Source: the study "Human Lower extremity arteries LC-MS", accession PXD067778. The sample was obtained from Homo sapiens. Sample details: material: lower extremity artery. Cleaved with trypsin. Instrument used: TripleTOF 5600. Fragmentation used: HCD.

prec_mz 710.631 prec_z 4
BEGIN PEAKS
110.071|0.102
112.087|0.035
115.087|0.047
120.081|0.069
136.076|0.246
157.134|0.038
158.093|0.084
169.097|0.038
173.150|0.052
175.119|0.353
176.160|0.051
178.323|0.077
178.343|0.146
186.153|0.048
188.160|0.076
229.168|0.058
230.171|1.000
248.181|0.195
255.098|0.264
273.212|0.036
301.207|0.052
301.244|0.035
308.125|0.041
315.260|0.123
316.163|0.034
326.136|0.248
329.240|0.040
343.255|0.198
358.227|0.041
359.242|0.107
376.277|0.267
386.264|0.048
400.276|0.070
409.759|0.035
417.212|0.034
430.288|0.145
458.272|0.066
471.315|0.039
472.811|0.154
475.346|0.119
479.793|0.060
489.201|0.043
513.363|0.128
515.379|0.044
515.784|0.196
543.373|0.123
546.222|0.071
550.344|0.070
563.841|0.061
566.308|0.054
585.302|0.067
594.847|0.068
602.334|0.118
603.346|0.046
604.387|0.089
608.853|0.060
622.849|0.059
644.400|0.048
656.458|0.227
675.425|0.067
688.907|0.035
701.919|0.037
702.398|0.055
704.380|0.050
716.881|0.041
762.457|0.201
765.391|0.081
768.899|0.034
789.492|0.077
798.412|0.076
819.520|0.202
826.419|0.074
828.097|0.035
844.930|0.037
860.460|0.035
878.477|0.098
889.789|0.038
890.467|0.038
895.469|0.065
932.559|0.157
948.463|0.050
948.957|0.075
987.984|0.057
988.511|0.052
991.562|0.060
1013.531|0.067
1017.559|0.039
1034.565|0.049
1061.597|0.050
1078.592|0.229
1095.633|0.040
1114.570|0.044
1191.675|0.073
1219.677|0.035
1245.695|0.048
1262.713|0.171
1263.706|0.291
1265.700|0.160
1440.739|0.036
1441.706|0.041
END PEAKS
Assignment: [TMT6plex]-LGLMRDDTIYEDEDVK[TMT6plex]EAIR [0.99]
PTMs: a TMT 6/10/11-plex tag on the N-terminus and a TMT 6/10/11-plex tag on K16; Calculated monoisotopic mass: 2838.4839 Da; Explained intensity: 36%; Backbone bonds with an ion: 14 of 19; Protein: Cytochrome b-c1 complex subunit 7 (UQCRB, P14927); Position in protein: 30-49; Protein's organism: Homo sapiens; Precursor neutral mass: 2838.495 Da; Residues whose order the peaks leave open: R5-D6, E13-D14, V15-E17, A18-I19
Identified fragments: 112.087 (R-NH3 immonium), 136.076 (Y immonium), 158.093 (y1-NH3), 175.119 (y1), 230.171 (whole tag), 315.260 (a1), 343.255 (b1), 359.242 (y3), 400.276 (b2), 458.272 (b6 2+), 472.811 (y6 2+), 513.363 (b3), 515.784 (b7 2+), 566.308 (b8 2+), 594.847 (y8 2+), 622.849 (b9 2+), 644.400 (b4), 704.380 (b10 2+), 716.881 (y10 2+), 768.899 (b11 2+), 798.412 (y11 2+), 826.419 (b12 2+), 948.463 (b14 2+), 948.957 (b14 2+ isotope), 1013.531 (b7-NH3), 1114.570 (b8-NH3)
Likely also present: [TMT6plex]-LSILYPATTGR, 2+, precursor 710.92. Ions: 430.288 (b2), 543.373 (b3), 656.458 (b4), 765.391 (y7), 819.520 (b5), 878.477 (y8), 991.562 (y9), 1078.592 (y10)